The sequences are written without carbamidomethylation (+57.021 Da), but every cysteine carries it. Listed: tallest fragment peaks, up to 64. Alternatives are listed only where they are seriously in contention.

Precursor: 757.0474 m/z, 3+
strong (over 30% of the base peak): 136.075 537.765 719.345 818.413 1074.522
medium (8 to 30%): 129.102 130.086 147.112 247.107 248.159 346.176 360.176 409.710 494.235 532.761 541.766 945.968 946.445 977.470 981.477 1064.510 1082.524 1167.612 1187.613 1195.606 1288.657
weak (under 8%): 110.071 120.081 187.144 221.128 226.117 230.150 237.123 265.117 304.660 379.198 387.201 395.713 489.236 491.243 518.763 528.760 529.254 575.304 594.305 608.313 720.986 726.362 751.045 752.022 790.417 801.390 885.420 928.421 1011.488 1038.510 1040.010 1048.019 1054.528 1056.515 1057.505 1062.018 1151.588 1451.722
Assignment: [Gln->pyro-Glu]-QPREPQVYTLPPSREEMTK (prob. 99%)
Mods: cyclisation to pyroglutamate on the N-terminus
Formula: C99H157N27O32S
Calculated monoisotopic mass: 2268.1209 Da
Error: -0.2 ppm
Cleavages seen: 10 of 18
Precursor neutral mass: 2268.120 Da
Order not shown by the fragments: Q1-E4, P5-Q6, P12-E16
Assignments:
129.102  y1-H2O
130.086  y1-NH3
136.075  imm. Y
147.112  y1
226.117  PQ internal
230.150  y2-H2O
237.123  YT-CO internal
247.107  YT-H2O internal
248.159  y2
265.117  YT internal
360.176  b6++
379.198  y3
409.710  b7++
489.236  y8++
491.243  b8++
494.235  b4
528.760  y9-H2O++
529.254  y9-NH3++
532.761  b9-H2O++
537.765  y9++
541.766  b9++
594.305  y10++
608.313  PREPQ internal
719.345  b6
726.362  y12++
751.045  precursor-H2O+++
790.417  a7
801.390  b7-NH3
818.413  b7
945.968  b16++
977.470  y8
981.477  b8
1011.488  b17++
1054.528  a9
1056.515  y9-H2O
1057.505  y9-NH3
1062.018  b18++
1064.510  b9-H2O
1074.522  y9
1082.524  b9
1167.612  a10
1187.613  y10
1195.606  b10
1288.657  y11
1451.722  y12

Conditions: organism=Homo sapiens. Experimental condition: material: urine; clinical group: healthy; extract: protein fraction (ultrafiltration retentate, digested); fraction: fraction 6; method: LC-MS/MS, Q Exactive. Fragmentation technique: HCD.